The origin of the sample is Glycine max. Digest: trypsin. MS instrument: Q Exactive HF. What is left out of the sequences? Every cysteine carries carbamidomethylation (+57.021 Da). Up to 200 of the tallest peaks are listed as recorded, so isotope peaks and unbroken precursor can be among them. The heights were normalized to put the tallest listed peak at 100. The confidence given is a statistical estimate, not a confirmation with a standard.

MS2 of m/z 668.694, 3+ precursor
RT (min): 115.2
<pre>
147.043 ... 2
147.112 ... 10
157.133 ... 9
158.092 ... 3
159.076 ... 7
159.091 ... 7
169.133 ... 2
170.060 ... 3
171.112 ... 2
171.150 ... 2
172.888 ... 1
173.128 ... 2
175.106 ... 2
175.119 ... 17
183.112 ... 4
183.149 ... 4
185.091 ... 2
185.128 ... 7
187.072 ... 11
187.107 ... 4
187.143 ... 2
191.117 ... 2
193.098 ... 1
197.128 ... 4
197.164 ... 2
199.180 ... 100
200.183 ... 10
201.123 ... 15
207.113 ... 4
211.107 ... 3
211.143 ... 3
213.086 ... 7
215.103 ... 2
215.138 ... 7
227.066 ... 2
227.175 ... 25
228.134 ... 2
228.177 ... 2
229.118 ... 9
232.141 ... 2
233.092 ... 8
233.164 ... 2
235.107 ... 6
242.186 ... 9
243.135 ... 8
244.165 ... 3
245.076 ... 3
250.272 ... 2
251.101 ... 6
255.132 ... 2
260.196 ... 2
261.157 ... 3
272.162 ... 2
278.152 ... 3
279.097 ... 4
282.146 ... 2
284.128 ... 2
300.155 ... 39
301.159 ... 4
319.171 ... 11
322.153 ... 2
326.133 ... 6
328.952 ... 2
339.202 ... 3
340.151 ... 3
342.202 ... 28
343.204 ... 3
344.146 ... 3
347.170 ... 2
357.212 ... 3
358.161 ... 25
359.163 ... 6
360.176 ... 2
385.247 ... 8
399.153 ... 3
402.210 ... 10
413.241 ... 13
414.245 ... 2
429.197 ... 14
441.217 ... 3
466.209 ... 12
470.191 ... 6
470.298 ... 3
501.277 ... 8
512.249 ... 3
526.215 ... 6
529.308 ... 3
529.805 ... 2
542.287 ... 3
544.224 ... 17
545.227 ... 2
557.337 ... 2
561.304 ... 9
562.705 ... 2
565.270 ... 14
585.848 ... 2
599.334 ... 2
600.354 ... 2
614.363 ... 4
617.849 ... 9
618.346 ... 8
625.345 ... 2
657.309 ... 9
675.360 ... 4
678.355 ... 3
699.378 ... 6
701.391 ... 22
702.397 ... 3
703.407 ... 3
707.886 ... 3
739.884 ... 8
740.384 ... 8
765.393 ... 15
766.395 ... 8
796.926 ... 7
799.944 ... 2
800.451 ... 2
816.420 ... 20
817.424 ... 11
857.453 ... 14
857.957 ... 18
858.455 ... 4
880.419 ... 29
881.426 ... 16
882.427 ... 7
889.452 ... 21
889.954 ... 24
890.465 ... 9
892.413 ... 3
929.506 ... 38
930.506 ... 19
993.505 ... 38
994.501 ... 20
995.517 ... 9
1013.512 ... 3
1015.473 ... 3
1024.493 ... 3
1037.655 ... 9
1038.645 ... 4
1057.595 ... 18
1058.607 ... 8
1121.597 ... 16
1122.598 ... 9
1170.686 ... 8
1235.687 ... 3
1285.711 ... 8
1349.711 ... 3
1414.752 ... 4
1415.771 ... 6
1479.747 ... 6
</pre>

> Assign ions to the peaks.
175.119: y1+; 319.171: y3+; 466.209: y4+; 565.270: y5+; 678.355: y6+; 765.393: y7+; 880.419: y8+; 993.505: y9+; 1121.597: y10+; 561.304: y10++; 617.849: y11++; 1349.711: y12+; 675.360: y12++; 739.884: y13++; 889.452: y16++; 227.175: b2+; 342.202: b3+; 413.241: b4+; 158.092: y1-NH3+; 402.210: y4-CH4SO+; 501.277: y5-CH4SO+; 614.363: y6-CH4SO+; 701.391: y7-CH4SO+; 816.420: y8-CH4SO+; 929.506: y9-CH4SO+; 1057.595: y10-CH4SO+; 529.308: y10-CH4SO++; 1170.686: y11-CH4SO+; 585.848: y11-CH4SO++; 1285.711: y12-CH4SO+; 1414.752: y13-CH4SO+; 707.886: y13-CH4SO++; 857.453: y16-CH4SO++; 199.180: a2+; 385.247: a4+; 300.155: internal LDA; 340.151: internal IED-H2O; 357.212: internal DLK; 358.161: internal IED; 429.197: internal DAIE; 470.298: internal DLKL; 200.183: a2+ iso1; 228.177: b2+ iso1; 301.159: internal LDA iso1; 343.204: b3+ iso1; 359.163: internal IED iso1; 414.245: b4+ iso1; 529.805: y10-CH4SO++ iso1; 618.346: y11++ iso1; 702.397: y7-CH4SO+ iso1; 740.384: y13++ iso1; 766.395: y7+ iso1; 817.424: y8-CH4SO+ iso1; 857.957: y16-CH4SO++ iso1; 858.455: y16-CH4SO++ iso2; 881.426: y8+ iso1; 882.427: y8+ iso2; 889.954: y16++ iso1; 930.506: y9-CH4SO+ iso1; 994.501: y9+ iso1; 1058.607: y10-CH4SO+ iso1; 1122.598: y10+ iso1

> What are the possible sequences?
LLDAIEDLKLDSLVM[Oxidation]GSR - 99%

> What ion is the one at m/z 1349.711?
That's y12+ at m/z 1349.711, in other words the last 12 residues (DLKLDSLVMGSR), charge 1+.

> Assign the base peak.
m/z 199.180 corresponds to a2+, i.e. the first 2 residues (LL), charge 1+, minus CO.

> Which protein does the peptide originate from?
UspA domain-containing protein (LOC100306513, I1JLY6), residues 111 to 128; it is shared, with other genes numbering 3.